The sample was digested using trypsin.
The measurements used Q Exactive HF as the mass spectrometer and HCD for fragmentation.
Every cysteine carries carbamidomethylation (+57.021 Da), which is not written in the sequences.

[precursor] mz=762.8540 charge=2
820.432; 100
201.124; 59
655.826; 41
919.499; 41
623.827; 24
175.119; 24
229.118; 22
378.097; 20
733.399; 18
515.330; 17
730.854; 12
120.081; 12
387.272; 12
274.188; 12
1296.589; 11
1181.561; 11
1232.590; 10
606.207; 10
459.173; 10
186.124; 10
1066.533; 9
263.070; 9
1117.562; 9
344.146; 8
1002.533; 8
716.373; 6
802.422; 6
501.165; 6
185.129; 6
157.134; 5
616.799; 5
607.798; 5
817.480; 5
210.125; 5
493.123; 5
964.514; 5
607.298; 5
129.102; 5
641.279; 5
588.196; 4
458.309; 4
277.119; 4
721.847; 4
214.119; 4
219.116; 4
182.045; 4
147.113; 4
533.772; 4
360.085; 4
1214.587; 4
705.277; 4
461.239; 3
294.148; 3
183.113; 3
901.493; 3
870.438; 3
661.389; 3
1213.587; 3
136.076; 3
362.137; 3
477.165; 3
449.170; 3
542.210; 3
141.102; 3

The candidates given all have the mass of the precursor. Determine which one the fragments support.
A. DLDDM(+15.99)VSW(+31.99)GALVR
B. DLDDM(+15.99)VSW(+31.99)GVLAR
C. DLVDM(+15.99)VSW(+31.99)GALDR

It's A: DLDDM(+15.99)VSW(+31.99)GALVR.

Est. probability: 90%
Peak labels: 157.134 AL-CO internal, 175.119 y1, 185.129 AL internal, 201.124 a2, 229.118 b2, 263.070 DM(+15.99) internal, 274.188 y2, 344.146 b3, 362.137 DM(+15.99)V internal, 378.097 DDM(+15.99) internal, 387.272 y3, 449.170 DM(+15.99)VS internal, 458.309 y4, 459.173 b4, 477.165 DDM(+15.99)V internal, 515.330 y5, 533.772 y9++, 542.210 b5-CH4SO, 588.196 b5-H2O, 606.207 b5, 641.279 b6-CH4SO, 705.277 b6, 716.373 y6-NH3, 730.854 precursor-CH4SO++, 733.399 y6, 802.422 y7-H2O, 820.432 y7, 901.493 y8-H2O, 919.499 y8, 1002.533 y9-CH4SO, 1066.533 y9, 1117.562 y10-CH4SO, 1181.561 y10, 1232.590 y11-CH4SO, 1296.589 y11